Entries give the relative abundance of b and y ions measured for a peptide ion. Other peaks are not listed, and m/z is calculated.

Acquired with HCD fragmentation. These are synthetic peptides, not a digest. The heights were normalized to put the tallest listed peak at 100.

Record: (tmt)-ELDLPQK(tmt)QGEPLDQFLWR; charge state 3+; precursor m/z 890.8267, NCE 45
175.12 ... 28.0 "y1"; 359.21 ... 34.0 "b1"; 361.20 ... 7.0 "y2"; 472.30 ... 11.0 "b2"; 474.28 ... 4.0 "y3"
587.32 ... 100.0 "b3"; 621.35 ... 5.0 "y4"; 641.89 ... 4.0 "b7^2+"; 700.41 ... 17.0 "b4"; 705.92 ... 3.0 "b8^2+"
734.43 ... 4.0 "b9^2+"; 749.41 ... 43.0 "y5"; 797.46 ... 2.0 "b5"; 798.95 ... 8.0 "b10^2+"; 864.44 ... 3.0 "y6"
925.52 ... 5.0 "b6"; 961.54 ... 4.0 "b13^2+"; 977.52 ... 2.0 "y7"; 986.04 ... 2.0 "y14^2+"; 1074.57 ... 21.0 "y8"
1260.64 ... 6.0 "y10"; 1388.70 ... 3.0 "y11"

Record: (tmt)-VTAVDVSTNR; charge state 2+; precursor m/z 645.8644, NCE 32
175.12 ... 22.0 "y1"; 289.16 ... 3.0 "y2"; 329.24 ... 41.0 "b1"; 390.21 ... 2.0 "y3"; 430.29 ... 13.0 "b2"
477.24 ... 5.0 "y4"; 501.32 ... 13.0 "b3"; 576.31 ... 100.0 "y5"; 600.39 ... 14.0 "b4"; 691.34 ... 8.0 "y6"
715.42 ... 93.0 "b5"; 790.41 ... 6.0 "y7"; 814.49 ... 14.0 "b6"; 861.44 ... 10.0 "y8"; 901.52 ... 8.0 "b7"
962.49 ... 37.0 "y9"; 1002.57 ... 3.0 "b8"; 1116.61 ... 6.0 "b9"

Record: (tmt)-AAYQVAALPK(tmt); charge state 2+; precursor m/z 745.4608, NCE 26
301.21 ... 12.0 "b1"; 372.24 ... 18.0 "b2"; 376.28 ... 6.0 "y1"; 473.33 ... 100.0 "y2"; 535.31 ... 17.0 "b3"
586.41 ... 17.0 "y3"; 657.45 ... 16.0 "y4"; 663.37 ... 26.0 "b4"; 728.49 ... 32.0 "y5"; 762.43 ... 30.0 "b5"
827.56 ... 14.0 "y6"; 833.47 ... 20.0 "b6"; 904.51 ... 33.0 "b7"; 955.61 ... 10.0 "y7"; 1017.59 ... 54.0 "b8"
1118.68 ... 9.0 "y8"; 1189.71 ... 7.0 "y9"